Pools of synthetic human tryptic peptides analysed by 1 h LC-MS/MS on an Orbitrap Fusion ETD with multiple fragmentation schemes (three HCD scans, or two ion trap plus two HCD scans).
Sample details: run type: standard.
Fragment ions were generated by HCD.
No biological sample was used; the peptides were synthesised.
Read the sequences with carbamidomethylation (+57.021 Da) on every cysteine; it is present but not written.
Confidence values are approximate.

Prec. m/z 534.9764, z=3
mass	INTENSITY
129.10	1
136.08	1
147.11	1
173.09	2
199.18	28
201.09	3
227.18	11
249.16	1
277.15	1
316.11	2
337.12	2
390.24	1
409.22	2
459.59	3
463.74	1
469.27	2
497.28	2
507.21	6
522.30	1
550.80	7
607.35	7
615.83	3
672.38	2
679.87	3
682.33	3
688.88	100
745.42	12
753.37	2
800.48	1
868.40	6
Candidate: LIYLYHKFHQLK - high
Modifications: none | Formula: C80H119N19O16 | Monoisotopic mass: 1601.9082 Da | Explained intensity: 83% | Neutral mass: 1601.907 Da
Ion assignments:
* 688.88 = y10²⁺
* 199.18 = a2
* 745.42 = y11²⁺
* 227.18 = b2
* 550.80 = y8²⁺
* 607.35 = y9²⁺
* 459.59 = y10³⁺
* 469.27 = y7²⁺
* 672.38 = y5
* 497.28 = y11³⁺
* 129.10 = y1-H2O
* 390.24 = b3
* 800.48 = y6
* 136.08 = imm(Y)
* 277.15 = int(IY)
* 147.11 = y1
* 249.16 = int(IY-CO)